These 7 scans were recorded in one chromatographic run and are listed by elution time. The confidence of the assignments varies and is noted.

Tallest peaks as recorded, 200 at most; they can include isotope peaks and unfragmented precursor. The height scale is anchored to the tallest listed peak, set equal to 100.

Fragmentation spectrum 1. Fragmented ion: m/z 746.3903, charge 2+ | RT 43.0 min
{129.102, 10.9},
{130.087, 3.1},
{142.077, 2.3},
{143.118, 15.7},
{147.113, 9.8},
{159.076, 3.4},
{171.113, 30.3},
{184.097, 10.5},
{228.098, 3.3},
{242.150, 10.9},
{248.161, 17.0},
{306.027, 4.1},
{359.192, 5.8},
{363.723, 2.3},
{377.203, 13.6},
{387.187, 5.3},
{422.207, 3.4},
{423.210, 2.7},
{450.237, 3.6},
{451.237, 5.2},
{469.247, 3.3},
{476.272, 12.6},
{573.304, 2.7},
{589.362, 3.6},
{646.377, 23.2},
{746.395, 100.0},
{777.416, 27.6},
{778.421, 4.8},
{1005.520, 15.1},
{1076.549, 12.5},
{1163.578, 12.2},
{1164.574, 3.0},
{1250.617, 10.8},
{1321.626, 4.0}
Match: VAASSAK(succ)MGLVETK (0.90)
Calculated mass: 1490.7650 Da
Ion assignments: 147.113 y1 +K; 248.161 y2 +T; 377.203 y3 +E; 476.272 y4 +V; 589.362 y5 +L; 646.377 y6 +G; 777.416 y7 +M; 1005.520 y8 +K(succ); 1076.549 y9 +A; 1163.578 y10 +S; 1250.617 y11 +S; 171.113 b2 +VA; 242.150 b3 +A; 129.102 y1-H2O; 130.087 y1-NH3; 359.192 y3-H2O; 573.304 y10-H2O^2; 469.247 b6-H2O; 143.118 a2; 746.395 precursor^2; 159.076 int. AS; 387.187 int. SAK(succ); 778.421 y7+i; 1164.574 y10+i

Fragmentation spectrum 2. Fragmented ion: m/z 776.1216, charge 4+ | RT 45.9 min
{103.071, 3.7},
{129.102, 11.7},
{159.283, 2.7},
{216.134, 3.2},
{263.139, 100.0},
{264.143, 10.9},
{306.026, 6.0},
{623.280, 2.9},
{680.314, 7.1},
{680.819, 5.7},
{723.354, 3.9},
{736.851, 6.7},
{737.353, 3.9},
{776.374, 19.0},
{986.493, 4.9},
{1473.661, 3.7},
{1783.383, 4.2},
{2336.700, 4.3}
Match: SKVVGDREN(deam)GSDNLPSSAGSGDKPLSDPAPF (0.55) / none of these (0.45)
Ion assignments: 263.139 y2 +PF; 723.354 y15^2; 216.134 b2 +SK; 986.493 b9; 623.280 b12^2 +GSD; 680.314 b13^2 +N; 736.851 b14^2 +L; 264.143 y2+i; 680.819 b13^2+i; 737.353 b14^2+i

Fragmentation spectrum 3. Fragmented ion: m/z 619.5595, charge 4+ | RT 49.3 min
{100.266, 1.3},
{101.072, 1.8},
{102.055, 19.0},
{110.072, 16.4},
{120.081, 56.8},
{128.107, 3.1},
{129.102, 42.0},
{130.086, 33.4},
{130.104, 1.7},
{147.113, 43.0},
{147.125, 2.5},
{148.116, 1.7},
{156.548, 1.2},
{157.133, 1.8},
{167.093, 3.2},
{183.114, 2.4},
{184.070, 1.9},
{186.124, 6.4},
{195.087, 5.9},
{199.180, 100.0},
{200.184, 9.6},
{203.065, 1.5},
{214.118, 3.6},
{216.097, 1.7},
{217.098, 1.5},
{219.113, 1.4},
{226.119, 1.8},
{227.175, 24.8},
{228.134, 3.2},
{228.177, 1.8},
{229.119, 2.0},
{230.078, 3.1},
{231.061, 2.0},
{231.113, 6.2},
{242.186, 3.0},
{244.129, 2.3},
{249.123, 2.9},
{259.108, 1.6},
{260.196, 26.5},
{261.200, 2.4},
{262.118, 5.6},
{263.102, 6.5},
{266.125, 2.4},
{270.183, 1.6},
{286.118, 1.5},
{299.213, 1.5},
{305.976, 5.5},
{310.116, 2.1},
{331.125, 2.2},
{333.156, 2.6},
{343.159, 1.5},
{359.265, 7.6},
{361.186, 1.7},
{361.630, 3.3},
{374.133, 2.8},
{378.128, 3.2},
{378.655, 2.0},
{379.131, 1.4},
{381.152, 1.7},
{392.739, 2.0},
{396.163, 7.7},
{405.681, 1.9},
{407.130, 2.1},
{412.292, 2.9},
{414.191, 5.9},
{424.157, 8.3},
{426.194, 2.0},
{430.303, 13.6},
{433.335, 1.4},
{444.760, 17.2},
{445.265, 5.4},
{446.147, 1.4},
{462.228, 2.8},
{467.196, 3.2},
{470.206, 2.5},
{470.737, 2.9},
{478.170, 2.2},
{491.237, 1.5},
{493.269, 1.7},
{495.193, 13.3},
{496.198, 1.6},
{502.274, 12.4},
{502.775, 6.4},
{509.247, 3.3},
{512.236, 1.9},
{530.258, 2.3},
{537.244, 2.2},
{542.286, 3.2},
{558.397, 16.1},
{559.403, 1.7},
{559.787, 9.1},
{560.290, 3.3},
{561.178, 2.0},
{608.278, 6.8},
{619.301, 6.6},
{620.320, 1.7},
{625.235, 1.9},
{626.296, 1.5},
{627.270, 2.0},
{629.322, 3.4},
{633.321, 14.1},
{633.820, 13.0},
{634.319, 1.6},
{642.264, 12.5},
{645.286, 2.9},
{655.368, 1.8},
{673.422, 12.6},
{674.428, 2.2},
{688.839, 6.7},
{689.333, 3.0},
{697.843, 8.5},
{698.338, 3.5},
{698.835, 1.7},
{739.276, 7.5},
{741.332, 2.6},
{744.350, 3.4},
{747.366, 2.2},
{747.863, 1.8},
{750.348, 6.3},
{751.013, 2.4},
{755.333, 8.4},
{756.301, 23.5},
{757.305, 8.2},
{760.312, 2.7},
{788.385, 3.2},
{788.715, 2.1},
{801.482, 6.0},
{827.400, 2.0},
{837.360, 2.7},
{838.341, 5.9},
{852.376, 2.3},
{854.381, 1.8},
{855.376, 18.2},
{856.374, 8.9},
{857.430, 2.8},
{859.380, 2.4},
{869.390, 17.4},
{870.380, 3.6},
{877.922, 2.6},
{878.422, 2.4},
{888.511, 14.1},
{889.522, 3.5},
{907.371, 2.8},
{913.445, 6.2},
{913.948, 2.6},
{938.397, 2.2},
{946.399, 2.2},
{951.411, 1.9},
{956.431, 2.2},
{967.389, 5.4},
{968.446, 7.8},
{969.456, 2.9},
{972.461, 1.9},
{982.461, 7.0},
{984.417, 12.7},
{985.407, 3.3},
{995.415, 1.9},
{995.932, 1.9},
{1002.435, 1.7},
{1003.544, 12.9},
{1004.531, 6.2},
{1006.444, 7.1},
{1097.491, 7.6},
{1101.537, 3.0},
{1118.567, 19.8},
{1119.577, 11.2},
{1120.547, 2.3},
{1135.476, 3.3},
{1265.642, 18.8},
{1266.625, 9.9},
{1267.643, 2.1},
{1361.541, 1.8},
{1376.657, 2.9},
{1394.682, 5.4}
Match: ILNN(deam)GHAFNVEFDDSQDKAVLK (0.80) / ILN(deam)NGHAFNVEFDDSQDKAVLK (0.15)
Ion assignments, taking the likeliest candidate: 147.113 y1 +K; 260.196 y2 +L; 359.265 y3 +V; 430.303 y4 +A; 558.397 y5 +K; 673.422 y6 +D; 801.482 y7 +Q; 888.511 y8 +S; 444.760 y8^2; 1003.544 y9 +D; 502.274 y9^2; 1118.567 y10 +D; 559.787 y10^2; 1265.642 y11 +F; 633.321 y11^2; 1394.682 y12 +E; 697.843 y12^2; 913.445 y16^2; 750.348 y20^3; 227.175 b2 +IL; 361.186 b7^2; 129.102 y1-H2O; 130.086 y1-NH3; 242.186 y2-H2O; 412.292 y4-H2O; 493.269 y9-H2O^2; 1101.537 y10-NH3; 1376.657 y12-H2O; 688.839 y12-H2O^2; 199.180 a2; 167.093 int. GH-CO; 186.124 int. NV-CO; 195.087 int. GH; 203.065 int. DS; 214.118 int. NV; 216.097 int. SQ; 219.113 int. AF; 228.134 int. LN; 229.119 int. VE; 230.078 int. NN(deam); 231.061 int. DD; 244.129 int. DK; 262.118 int. FN; 263.102 int. FD; 266.125 int. GHA; 310.116 int. N(deam)GH; 331.125 int. DSQ; 333.156 int. AFN; 343.159 int. LNN(deam); 378.128 int. FDD; 381.152 int. N(deam)GHA; 424.157 int. NN(deam)GH; 101.072 imm(Q); 102.055 imm(E); 110.072 imm(H); 120.081 imm(F); 130.104 y1-H2O+i; 148.116 y1+i; 200.184 a2+i; 228.177 b2+i; 261.200 y2+i; 379.131 int. FDD+i; 445.265 y8^2+i; 502.775 y9^2+i; 559.403 y5+i; 560.290 y10^2+i; 633.820 y11^2+i; 634.319 y11^2+2i; 674.428 y6+i; 889.522 y8+i; 913.948 y16^2+i; 1119.577 y10+i

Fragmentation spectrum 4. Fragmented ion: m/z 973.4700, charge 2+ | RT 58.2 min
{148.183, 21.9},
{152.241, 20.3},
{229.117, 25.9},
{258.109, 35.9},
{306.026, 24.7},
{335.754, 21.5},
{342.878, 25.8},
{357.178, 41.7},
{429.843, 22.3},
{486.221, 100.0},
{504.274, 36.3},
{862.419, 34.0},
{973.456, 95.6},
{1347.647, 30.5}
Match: (fo)-SIQEIQELDKDDESLR (0.35) / none of these (0.65)
Ion assignments: 504.274 y4; 862.419 y7 +KDD; 1347.647 y11; 229.117 b2 +(fo)-SI; 357.178 b3 +Q; 486.221 b4 +E; 258.109 int. QE

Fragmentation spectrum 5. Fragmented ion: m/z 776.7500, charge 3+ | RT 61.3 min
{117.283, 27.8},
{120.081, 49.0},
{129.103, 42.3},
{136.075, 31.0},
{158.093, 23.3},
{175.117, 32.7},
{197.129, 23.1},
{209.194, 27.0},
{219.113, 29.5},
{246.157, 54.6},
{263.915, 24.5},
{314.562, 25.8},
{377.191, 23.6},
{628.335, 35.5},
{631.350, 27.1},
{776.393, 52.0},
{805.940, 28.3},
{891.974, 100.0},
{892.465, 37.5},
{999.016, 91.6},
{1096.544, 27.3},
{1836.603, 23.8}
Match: AFIDVTAAAENIRLPN(deam)AGTQVR (0.65) / AFIDVTAAAEN(deam)IRLPNAGTQVR (0.20) / none of these (0.15)
Ion assignments, taking the likeliest candidate: 175.117 y1 +R; 631.350 y6; 805.940 y15^2; 891.974 y17^2 +TA; 999.016 y19^2 +DV; 219.113 b2 +AF; 158.093 y1-NH3; 120.081 imm(F)

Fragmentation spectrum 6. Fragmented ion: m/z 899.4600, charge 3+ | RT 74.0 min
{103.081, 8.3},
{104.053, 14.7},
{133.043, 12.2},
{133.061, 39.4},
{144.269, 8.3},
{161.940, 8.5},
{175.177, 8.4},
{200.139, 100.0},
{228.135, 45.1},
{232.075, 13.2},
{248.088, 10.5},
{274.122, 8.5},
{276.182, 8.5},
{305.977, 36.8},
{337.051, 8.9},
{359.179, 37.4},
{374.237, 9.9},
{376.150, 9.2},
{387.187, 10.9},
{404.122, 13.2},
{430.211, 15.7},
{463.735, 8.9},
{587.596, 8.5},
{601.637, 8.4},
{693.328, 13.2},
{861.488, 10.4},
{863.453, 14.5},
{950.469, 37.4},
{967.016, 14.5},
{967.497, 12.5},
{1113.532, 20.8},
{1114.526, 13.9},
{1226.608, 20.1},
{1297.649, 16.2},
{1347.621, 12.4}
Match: NIMALSDGGKLYRTDLALILC(cam)AGDN with an M+2 precursor (0.90)
Calculated mass: 2693.3517 Da
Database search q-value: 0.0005
Ion assignments: 133.061 y1 +N; 248.088 y2 +D; 376.150 y4 +AG; 228.135 b2 +NI; 359.179 b3 +M; 430.211 b4 +A; 967.016 b18^2; 200.139 a2; 232.075 int. C(cam)A; 274.122 int. LC(cam); 387.187 int. ALSD; 404.122 int. C(cam)AGD; 104.053 imm(M); 133.043 imm(C(cam))

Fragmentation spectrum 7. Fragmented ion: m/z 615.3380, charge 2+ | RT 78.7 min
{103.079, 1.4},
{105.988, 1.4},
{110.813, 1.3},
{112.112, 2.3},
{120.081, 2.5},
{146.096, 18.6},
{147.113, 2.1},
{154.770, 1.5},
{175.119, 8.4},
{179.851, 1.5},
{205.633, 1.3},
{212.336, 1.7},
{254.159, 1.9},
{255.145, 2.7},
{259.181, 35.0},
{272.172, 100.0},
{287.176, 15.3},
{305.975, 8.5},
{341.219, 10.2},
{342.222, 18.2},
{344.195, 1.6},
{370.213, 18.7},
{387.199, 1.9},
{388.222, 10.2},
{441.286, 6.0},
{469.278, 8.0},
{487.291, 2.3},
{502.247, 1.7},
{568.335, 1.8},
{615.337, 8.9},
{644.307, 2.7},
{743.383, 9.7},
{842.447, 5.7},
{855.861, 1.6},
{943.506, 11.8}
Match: (+26)-LFTVVAWDPR (0.85) / none of these (0.15)
Calculated mass: 1228.6604 Da
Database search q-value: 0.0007
Ion assignments: 175.119 y1 +R; 272.172 y2 +P; 387.199 y3 +D; 743.383 y6 +VAW; 842.447 y7 +V; 943.506 y8 +T; 287.176 b2 +(+26)-LF; 388.222 b3 +T; 487.291 b4 +V; 254.159 y2-H2O; 255.145 y2-NH3; 370.213 b3-H2O; 469.278 b4-H2O; 112.112 a1; 259.181 a2; 615.337 precursor^2; 120.081 imm(F)

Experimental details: The sample was sourced from Homo sapiens. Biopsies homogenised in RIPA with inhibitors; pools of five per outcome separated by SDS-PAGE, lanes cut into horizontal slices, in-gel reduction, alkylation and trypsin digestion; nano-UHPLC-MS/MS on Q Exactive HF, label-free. Digestion of the proteins employed trypsin. The experiment used Q Exactive HF as its mass spectrometer.